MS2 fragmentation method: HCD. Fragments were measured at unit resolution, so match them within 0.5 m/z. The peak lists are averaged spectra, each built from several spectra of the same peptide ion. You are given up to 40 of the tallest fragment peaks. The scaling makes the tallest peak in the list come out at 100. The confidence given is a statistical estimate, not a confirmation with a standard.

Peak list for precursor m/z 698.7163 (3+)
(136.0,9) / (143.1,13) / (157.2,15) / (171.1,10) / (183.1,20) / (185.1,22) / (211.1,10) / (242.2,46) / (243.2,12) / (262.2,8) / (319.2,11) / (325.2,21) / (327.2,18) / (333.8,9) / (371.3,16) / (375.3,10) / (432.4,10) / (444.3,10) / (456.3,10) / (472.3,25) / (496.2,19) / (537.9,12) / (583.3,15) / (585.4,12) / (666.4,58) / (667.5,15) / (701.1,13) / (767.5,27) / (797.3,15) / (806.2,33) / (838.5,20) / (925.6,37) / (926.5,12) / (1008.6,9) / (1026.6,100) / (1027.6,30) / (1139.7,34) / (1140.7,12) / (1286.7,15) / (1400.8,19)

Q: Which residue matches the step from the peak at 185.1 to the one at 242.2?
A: A difference of 57.1 is observed; it matches glycine (G), residue mass 57.0.

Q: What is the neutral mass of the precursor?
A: 2093.127 Da, obtained as 3 × (m/z − 1.00728).

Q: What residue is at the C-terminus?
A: R, arginine.

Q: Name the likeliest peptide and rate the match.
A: IAGLEPINFITSATPHLGSR 99%

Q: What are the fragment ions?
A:
- 157.2: y1-H2O or a2
- 185.1: b2
- 242.2: b3
- 262.2: y2
- 319.2: y3
- 333.8: y6(2+)
- 432.4: y4
- 456.3: a5
- 537.9: y15(3+)
- 585.4: b11(2+)
- 666.4: y6
- 667.5: y6 13C
- 701.1: y13(2+)
- 767.5: y7
- 806.2: y15(2+)
- 838.5: y8
- 925.6: y9
- 926.5: y9 13C
- 1008.6: y10-H2O
- 1026.6: y10
- 1027.6: y10 13C
- 1139.7: y11
- 1140.7: y11 13C
- 1286.7: y12
- 1400.8: y13

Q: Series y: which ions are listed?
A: y2, y3, y4, y6, y7, y8, y9, y10, y11, y12, y13 and y15.

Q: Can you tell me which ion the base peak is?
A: mz=1026.6; ion=y10; description=the last 10 residues (TSATPHLGSR), charge 1+

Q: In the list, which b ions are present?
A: b2, b3 and b11.